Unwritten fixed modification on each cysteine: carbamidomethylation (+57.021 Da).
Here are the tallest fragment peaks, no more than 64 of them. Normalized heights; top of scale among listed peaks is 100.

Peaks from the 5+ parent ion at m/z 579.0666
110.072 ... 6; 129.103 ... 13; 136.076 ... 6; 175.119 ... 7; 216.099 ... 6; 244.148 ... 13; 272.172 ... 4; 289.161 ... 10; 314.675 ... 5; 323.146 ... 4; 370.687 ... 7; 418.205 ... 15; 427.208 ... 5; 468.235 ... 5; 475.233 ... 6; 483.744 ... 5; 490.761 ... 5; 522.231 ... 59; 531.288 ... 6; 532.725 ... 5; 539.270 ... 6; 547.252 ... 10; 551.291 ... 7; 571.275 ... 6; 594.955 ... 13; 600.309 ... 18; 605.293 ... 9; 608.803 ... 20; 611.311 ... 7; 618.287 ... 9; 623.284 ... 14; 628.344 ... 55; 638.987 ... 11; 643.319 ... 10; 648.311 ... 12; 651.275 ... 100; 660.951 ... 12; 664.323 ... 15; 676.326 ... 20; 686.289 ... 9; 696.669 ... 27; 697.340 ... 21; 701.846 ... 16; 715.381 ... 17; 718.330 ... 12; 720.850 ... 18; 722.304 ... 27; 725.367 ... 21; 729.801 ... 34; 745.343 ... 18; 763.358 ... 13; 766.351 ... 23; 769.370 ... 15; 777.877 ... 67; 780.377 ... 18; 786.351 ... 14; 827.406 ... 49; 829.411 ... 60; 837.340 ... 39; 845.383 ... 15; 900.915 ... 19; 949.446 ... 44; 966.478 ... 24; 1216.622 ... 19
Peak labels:
imm. H	110.07
imm. Y	136.08
y1	175.12
y3	289.16
y6^2	314.68
y4	418.21
y9-NH3^2	475.23
y9^2	483.74
b4	522.23
y5	531.29
y16^3	594.96
y11-NH3^2	600.31
y11^2	608.80
y6-NH3	611.31
y6	628.34
b5	651.28
y7	715.38
y13^2	720.85
b6	722.30
y14-NH3^2	769.37
y14^2	777.88
y15^2	827.41
y8	829.41
b7	837.34
y9-NH3	949.45
y9	966.48
y11	1216.62
Top candidate: SRYDEADNGTEVNSHHLHNSPLEGGR
Posterior probability: 99%
Monoisotopic mass: 2890.2979 Da | Mass error: -0.4 ppm | Bond coverage: 17 of 25 | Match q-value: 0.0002 | Order not fixed by the main ion series: S1-D4, N8-T10, S14-H15, H16-L17

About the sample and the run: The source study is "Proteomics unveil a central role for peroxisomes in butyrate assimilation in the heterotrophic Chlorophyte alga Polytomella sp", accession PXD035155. Sample organism: Polytomella sp. SAG 198.80. Protease used: trypsin. Spectrometer: Q Exactive HF.